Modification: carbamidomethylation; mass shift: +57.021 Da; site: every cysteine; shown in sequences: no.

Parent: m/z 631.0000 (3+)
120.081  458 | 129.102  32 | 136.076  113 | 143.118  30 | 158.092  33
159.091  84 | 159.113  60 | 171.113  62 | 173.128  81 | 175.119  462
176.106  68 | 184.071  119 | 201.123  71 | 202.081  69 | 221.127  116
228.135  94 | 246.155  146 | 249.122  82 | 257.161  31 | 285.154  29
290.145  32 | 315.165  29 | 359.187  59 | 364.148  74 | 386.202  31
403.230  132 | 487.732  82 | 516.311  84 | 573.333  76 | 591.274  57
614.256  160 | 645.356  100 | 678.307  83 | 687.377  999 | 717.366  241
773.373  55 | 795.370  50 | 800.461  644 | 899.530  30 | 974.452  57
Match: FTDLNSINSVLGGGILDR
How sure: secure
Theoretical neutral mass: 1889.9847 Da | Matched intensity: 77% | Order taken from the database: F1-T2, L4-N5, I7-S9
Assigned peaks:
  175.12 y1
  290.15 y2
  403.23 y3
  516.31 y4
  573.33 y5
  687.38 y7
  800.46 y8
  899.53 y9
  249.12 b2
  364.15 b3
  591.27 b5
  678.31 b6
  158.09 y1-NH3
  386.20 y3-NH3
  773.37 b7-H2O
  974.45 b9-H2O
  221.13 a2
  143.12 LG-CO internal
  171.11 LG internal
  173.13 SI-CO internal
  184.07 NS-H2O internal
  201.12 SI internal
  202.08 NS internal
  228.14 LN internal
  285.15 LGGG internal
  315.17 LNS internal
  120.08 imm(F)

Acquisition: Sample source (organism): Homo sapiens. Experimental condition: material: urine; clinical group: healthy; extract: protein fraction (ultrafiltration retentate, digested); fraction: fraction 3-5; method: LC-MS/MS, Q Exactive. Precursor fragmentation: HCD.